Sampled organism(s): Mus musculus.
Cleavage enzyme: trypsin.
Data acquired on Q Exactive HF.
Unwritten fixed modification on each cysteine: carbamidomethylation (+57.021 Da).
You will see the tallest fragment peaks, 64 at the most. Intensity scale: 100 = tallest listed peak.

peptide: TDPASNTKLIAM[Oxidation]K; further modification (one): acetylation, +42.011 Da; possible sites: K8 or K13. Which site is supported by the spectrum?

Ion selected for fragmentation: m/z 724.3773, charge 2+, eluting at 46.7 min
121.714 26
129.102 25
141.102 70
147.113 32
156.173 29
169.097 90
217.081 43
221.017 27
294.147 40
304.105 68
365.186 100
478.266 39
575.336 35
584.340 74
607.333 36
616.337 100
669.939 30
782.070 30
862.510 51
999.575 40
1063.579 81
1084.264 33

Position of the modification: K8. Written out: TDPASNTK[Acetyl]LIAM[Oxidation]K. Compatible with y_2 at 294.147, y_3 at 365.186 and y_4 at 478.266: K8. Not compatible: K13.

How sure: 99%
Interpreted peaks: 129.102 y_1-H2O, 141.102 internal-PA-CO, 147.113 y_1, 169.097 internal-PA, 217.081 b_2, 294.147 y_2, 365.186 y_3, 478.266 y_4, 584.340 y_11-CH4SO^2, 607.333 y_11-H2O^2, 616.337 y_11^2, 862.510 y_7, 999.575 y_9-CH4SO, 1063.579 y_9